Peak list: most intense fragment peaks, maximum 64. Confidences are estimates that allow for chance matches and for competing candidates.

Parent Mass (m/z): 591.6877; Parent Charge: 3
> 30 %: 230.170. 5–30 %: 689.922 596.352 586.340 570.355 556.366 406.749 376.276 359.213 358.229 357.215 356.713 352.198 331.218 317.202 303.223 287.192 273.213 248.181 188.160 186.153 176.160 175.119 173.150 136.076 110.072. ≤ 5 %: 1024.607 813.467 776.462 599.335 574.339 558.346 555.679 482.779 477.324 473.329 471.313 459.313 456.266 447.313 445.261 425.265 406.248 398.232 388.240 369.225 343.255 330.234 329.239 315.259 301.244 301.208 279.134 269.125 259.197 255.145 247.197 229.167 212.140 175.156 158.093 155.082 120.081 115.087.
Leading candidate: [+229.1629]-TPGNITAIRPM[+15.9949]K[+229.1629]
Chance of being right: 90%
Close rivals: nothing close
Elemental formula: C72[13C]8H139N19[15N]2O21S; Monoisotopic mass: 1772.0384 Da; Precursor mass error: +1.6 ppm; Matched intensity: 40%; Cleavages seen: 5 of 11; Observed mass: 1772.041 Da; Order taken from the database: P2-N4, I5-T6, A7-I8, R9-M11
Ion assignments:
376.276	y1 +K[+229.1629]
776.462	y4 +RPM[+15.9949]
331.218	b1 +[+229.1629]-T
599.335	b4 +PGN
813.467	b6 +IT
459.313	y2-CH4SO
556.366	y3-CH4SO
303.223	a1
570.355	precursor-CH4SO+++
230.170	intact tag

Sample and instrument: Enzyme used for proteolysis: trypsin. Mass spectrometer: Q Exactive HF. Fragmentation method: HCD.